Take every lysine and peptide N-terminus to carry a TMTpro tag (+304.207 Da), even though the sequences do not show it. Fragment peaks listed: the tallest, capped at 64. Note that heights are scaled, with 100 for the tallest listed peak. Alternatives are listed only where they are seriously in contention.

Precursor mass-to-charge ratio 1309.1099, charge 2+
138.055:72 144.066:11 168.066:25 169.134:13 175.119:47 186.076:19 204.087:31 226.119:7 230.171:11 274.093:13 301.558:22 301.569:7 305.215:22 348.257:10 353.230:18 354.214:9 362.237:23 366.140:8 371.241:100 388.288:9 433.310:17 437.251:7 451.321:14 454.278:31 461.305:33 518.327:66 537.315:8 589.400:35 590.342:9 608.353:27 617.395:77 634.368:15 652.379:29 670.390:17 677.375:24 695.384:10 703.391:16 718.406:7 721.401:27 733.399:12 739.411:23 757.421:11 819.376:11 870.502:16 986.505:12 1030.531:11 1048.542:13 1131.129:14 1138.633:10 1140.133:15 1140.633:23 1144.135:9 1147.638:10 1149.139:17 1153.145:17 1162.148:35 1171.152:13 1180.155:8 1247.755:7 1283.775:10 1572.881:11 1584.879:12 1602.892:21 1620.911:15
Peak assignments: {"y(1) +R": 175.119, "y(3) +PV": 371.241, "b(1) +G": 362.237, "b(2) +V": 461.305, "b(3) +G": 518.327, "b(4) +V": 617.395, "y(3)-H2O": 353.230, "y(3)-NH3": 354.214, "y(4)-H3PO4": 454.278, "y(6)-H3PO4": 652.379, "y(7)-H3PO4": 819.376, "b(7)-H3PO4": 870.502, "b(14)-H3PO4": 1602.892, "a(2)": 433.310, "a(4)": 589.400, "intact tag": 305.215}
Candidate peptides:
1. GVGVPSS[+79.9663]PVRAPPDS[+79.9663]PTT[+79.9663]PVR	possible
2. GVGVPS[+79.9663]SPVRAPPDS[+79.9663]PTT[+79.9663]PVR	unlikely
Observed mass: 2616.205 Da

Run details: The sample under study is from Mus musculus. Protein cleavage by trypsin. Measured on Q Exactive HF (HCD).